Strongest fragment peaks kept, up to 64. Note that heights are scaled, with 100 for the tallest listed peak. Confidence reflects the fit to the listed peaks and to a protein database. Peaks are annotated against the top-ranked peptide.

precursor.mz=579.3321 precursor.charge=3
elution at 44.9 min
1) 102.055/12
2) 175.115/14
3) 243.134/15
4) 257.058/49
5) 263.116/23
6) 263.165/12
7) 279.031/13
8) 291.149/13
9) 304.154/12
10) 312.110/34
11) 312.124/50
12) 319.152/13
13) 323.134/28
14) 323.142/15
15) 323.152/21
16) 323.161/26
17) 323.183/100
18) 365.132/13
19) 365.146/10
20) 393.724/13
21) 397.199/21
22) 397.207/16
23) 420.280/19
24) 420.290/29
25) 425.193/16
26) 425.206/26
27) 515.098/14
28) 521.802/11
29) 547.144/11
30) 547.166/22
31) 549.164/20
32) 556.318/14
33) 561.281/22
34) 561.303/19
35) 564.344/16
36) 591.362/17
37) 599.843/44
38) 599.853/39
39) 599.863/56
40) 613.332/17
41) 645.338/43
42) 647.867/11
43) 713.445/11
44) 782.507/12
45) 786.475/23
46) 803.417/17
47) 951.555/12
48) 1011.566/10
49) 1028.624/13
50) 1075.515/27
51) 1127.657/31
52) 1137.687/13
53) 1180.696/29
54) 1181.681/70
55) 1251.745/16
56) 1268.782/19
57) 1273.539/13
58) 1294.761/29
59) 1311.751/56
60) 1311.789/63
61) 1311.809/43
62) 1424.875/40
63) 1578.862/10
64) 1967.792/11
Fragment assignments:
175.115: y1 +R
304.154: y2 +E
786.475: y6
393.724: y6++
1028.624: y8 +IE
1127.657: y9 +V
564.344: y9++
599.853: y10++ +A
1311.789: y11 +L
1424.875: y12 +L
312.124: b3 +(-17.03)-QAE
425.206: b4 +L
613.332: y5-NH3
1011.566: y8-NH3
1180.696: y10-H2O
1181.681: y10-NH3
591.362: y10-NH3++
1294.761: y11-NH3
647.867: y11-NH3++
397.207: a4
102.055: imm. E
Assignment: (-17.03)-QAELLAVIERLGRER
Chance of being right: 99%
Could also be: -
PTMs: cyclisation to pyroglutamate on the N-terminus
Molecular formula: C75H130N24O23
Bond coverage: 8 of 14
Measured neutral mass: 1734.974 Da
Order not shown by the fragments: Q1-E3, I8-E9, R10-R13

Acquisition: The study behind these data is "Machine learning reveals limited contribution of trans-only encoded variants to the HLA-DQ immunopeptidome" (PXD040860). Sample from Homo sapiens. Recorded for this sample: run type: fraction series; strain: IHW09013; material: HLA-homozygous B lymphoblastoid cells; medium: RPMI with 15% fetal bovine serum and sodium pyruvate; extract: HLA-DQ-bound peptides (SPVL3 antibody affinity eluate); fraction: RP-HPLC fraction 26. Proteolytic digestion was not part of the sample preparation. Which instrument? TripleTOF 5600.